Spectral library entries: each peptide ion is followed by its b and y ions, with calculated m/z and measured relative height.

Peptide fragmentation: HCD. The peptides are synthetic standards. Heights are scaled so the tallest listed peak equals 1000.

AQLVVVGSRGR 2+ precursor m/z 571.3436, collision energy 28
{313.187, 1000} = b(3)
{200.103, 990} = b(2)
{412.255, 543} = b(4)
{730.432, 526} = y(7)
{471.796, 510} = y(9)++
{631.363, 382} = y(6)
{532.295, 342} = y(5)
{511.324, 284} = b(5)
{175.119, 261} = y(1)
{829.500, 249} = y(8)
{535.825, 213} = y(10)++
{942.584, 178} = y(9)
{415.254, 172} = y(8)++
{232.140, 122} = y(2)
{967.568, 112} = b(10)
{365.720, 112} = y(7)++
{316.185, 84} = y(6)++
{610.392, 70} = b(6)
{475.274, 64} = y(4)
{910.547, 57} = b(9)

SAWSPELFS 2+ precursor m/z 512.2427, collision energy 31
{106.050, 1000} = y(1)
{253.118, 914} = y(2)
{658.283, 660} = b(6)
{771.367, 507} = b(7)
{159.076, 307} = b(2)
{529.241, 93} = b(5)
{918.436, 69} = b(8)

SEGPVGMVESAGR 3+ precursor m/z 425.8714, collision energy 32
{519.252, 1000} = y(5)
{618.321, 596} = y(6)
{806.383, 408} = y(8)
{217.082, 302} = b(2)
{390.210, 261} = y(4)
{175.119, 240} = y(1)
{527.246, 161} = b(6)
{232.140, 143} = y(2)
{274.103, 106} = b(3)
{749.361, 86} = y(7)
{303.178, 34} = y(3)
{470.225, 25} = b(5)
{371.156, 20} = b(4)

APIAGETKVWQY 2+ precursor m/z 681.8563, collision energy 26
{1081.531, 1000} = y(9)
{1010.494, 801} = y(8)
{646.338, 659} = y(11)++
{282.181, 612} = b(3)
{169.097, 581} = b(2)
{353.218, 533} = b(4)
{591.319, 364} = b(11)++
{1053.573, 336} = b(10)
{1194.615, 329} = y(10)
{867.493, 328} = b(9)
{310.140, 241} = y(2)
{824.430, 207} = y(6)
{496.219, 159} = y(3)
{182.081, 150} = y(1)
{953.473, 130} = y(7)
{539.282, 127} = b(6)
{768.425, 90} = b(8)
{723.382, 78} = y(5)
{640.330, 74} = b(7)
{410.240, 73} = b(5)
{1181.631, 68} = b(11)
{527.290, 59} = b(10)++
{597.811, 34} = y(10)++
{595.287, 28} = y(4)